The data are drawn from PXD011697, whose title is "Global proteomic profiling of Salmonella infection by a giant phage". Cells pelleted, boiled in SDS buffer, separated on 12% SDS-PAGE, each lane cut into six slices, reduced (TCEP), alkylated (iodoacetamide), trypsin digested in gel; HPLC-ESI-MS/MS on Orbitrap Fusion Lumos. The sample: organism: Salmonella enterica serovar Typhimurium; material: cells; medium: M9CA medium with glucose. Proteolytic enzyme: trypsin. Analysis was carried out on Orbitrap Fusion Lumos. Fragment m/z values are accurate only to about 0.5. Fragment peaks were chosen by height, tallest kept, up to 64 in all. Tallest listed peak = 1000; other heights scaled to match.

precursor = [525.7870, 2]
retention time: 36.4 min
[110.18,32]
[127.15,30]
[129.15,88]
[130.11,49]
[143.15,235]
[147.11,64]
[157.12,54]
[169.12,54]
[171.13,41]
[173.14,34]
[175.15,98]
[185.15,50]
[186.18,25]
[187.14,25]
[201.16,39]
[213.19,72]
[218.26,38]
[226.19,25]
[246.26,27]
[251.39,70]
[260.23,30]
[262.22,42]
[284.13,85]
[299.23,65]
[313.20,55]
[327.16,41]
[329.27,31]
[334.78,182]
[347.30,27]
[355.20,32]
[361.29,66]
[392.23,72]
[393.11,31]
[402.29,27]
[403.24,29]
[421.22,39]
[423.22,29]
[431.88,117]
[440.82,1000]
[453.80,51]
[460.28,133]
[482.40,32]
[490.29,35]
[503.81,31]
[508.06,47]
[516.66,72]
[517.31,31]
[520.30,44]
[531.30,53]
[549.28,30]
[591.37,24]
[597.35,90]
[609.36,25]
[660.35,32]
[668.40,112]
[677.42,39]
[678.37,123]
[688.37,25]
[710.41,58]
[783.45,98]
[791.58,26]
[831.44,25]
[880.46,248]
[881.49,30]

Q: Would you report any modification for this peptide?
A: None to report.

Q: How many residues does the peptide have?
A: It contains 10 residues.

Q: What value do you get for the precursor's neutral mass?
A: 1049.559 Da [(m/z − 1.00728) × 2].

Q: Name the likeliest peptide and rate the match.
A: GIPDAHVVSR
ID confidence: 99%

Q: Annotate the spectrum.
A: y1 +R at 175.15 | y2 +S at 262.22 | y3 +V at 361.29 | y4 +V at 460.28 | y5 +H at 597.35 | y6 +A at 668.40 | y6(2+) at 334.78 | y7 +D at 783.45 | y8 +P at 880.46 | y8(2+) at 440.82 | b2 +GI at 171.13 | b6 at 591.37 | y1-H2O at 157.12 | y8-H2O(2+) at 431.88 | a2 at 143.15 | a4 at 355.20 | immonium H at 110.18 | y8 iso1 at 881.49

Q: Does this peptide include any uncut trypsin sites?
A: Zero missed sites.

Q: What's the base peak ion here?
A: That peak, m/z 440.82, is y8(2+): the last 8 residues (PDAHVVSR), charge 2+.

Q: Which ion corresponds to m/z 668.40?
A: m/z 668.40: y6, the last 6 residues (AHVVSR), charge 1+.